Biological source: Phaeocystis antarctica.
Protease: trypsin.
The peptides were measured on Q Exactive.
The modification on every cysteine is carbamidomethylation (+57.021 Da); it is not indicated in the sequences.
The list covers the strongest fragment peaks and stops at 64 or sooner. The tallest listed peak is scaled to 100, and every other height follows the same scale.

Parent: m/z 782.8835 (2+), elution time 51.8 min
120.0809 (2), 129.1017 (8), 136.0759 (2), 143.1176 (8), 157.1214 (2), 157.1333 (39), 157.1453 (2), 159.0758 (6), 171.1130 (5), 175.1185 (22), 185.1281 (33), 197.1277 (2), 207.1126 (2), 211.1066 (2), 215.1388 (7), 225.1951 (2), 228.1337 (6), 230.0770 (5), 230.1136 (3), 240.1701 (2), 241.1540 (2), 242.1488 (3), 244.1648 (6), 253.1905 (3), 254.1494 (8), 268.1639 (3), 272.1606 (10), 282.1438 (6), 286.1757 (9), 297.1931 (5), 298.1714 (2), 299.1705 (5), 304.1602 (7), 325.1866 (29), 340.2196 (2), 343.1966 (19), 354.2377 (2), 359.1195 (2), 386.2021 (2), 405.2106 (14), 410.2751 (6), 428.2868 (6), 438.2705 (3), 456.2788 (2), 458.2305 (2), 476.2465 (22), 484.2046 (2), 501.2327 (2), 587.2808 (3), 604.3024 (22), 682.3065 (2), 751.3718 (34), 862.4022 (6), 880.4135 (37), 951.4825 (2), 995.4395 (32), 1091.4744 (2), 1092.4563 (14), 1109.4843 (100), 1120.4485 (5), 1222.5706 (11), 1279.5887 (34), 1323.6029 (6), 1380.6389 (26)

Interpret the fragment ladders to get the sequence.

The 2+ precursor at m/z 782.8835 corresponds to a neutral mass of 1563.752 Da.

Take water plus a proton (19.018) as the start and read the y series from the C-terminus:
y1 175.1185: +156.1007 = R
y2 304.1602: +129.0417 = E
y3 405.2106: +101.0504 = T
y4 476.2465: +71.0359 = A
y5 604.3024: +128.0559 = Q
y6 751.3718: +147.0694 = F
y7 880.4135: +129.0417 = E
y8 995.4395: +115.0260 = D
y9 1109.4843: +114.0448 = N
y10 1222.5706: +113.0863 = L/I
y11 1279.5887: +57.0181 = G
y12 1380.6389: +101.0502 = T
What is left from the last y ion to MH+: 184.12 = a gap, perhaps A + L/I

The b series goes from the N-terminus, and its starting value is a proton (1.007):
b2 185.1281: +184.1208 = a gap, perhaps A + L/I
b3 286.1757: +101.0476 = T
b4 343.1966: +57.0209 = G
b5 456.2788: +113.0822 = L/I

Together the steps give <184.1208>TGLNDEFQATER, with each open stretch written as its mass. Any L could be I.

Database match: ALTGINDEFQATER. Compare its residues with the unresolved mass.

The gap of 184.1208 is AL, calculated 184.121.
Total: 1563.753 Da calculated, 1563.752 Da from the precursor.

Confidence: 99%
Peak assignments: 175.1185 -> y1, 304.1602 -> y2, 405.2106 -> y3, 476.2465 -> y4, 604.3024 -> y5, 751.3718 -> y6, 880.4135 -> y7, 995.4395 -> y8, 1109.4843 -> y9, 1222.5706 -> y10, 1279.5887 -> y11, 1380.6389 -> y12, 185.1281 -> b2, 286.1757 -> b3, 343.1966 -> b4, 456.2788 -> b5, 458.2305 -> y4-H2O, 587.2808 -> y5-NH3, 862.4022 -> y7-H2O, 1091.4744 -> y9-H2O, 1092.4563 -> y9-NH3, 682.3065 -> y12-NH3++, 268.1639 -> b3-H2O, 325.1866 -> b4-H2O, 438.2705 -> b5-H2O, 157.1333 -> a2, 428.2868 -> a5, 143.1176 -> internal GI-CO, 159.0758 -> internal TG, 171.1130 -> internal GI, 197.1277 -> internal LT-H2O, 215.1388 -> internal LT, 228.1337 -> internal IN, 230.0770 -> internal ND, 254.1494 -> internal LTG-H2O, 272.1606 -> internal LTG, 359.1195 -> internal NDE, 386.2021 -> internal TGIN, 120.0809 -> immonium F